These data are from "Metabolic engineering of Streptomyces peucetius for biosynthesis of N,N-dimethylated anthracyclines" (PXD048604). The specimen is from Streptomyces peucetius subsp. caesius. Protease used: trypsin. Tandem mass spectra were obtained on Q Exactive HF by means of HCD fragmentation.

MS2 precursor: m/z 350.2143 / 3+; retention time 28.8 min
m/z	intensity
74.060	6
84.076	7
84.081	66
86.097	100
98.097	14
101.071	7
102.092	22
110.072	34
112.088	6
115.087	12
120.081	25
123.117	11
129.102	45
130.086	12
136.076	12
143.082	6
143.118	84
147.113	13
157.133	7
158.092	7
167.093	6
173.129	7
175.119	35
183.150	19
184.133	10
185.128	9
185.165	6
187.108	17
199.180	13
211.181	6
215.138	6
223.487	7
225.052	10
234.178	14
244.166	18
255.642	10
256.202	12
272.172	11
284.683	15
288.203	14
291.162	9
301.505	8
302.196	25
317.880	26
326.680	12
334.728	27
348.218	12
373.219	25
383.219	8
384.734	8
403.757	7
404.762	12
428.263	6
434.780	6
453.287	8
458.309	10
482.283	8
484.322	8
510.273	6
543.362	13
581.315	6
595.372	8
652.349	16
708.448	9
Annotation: y1 = 175.119; y2 = 288.203; y3 = 482.283; y4 = 595.372; y5 = 708.448; y1-NH3 = 158.092; imm K-NH3 = 84.081; imm L/I = 86.097; imm H = 110.072; imm R-NH3 = 112.088
Putative IDs:
1. KDPLLH(cam)LR [0.75]
Observed mass: 1047.621 Da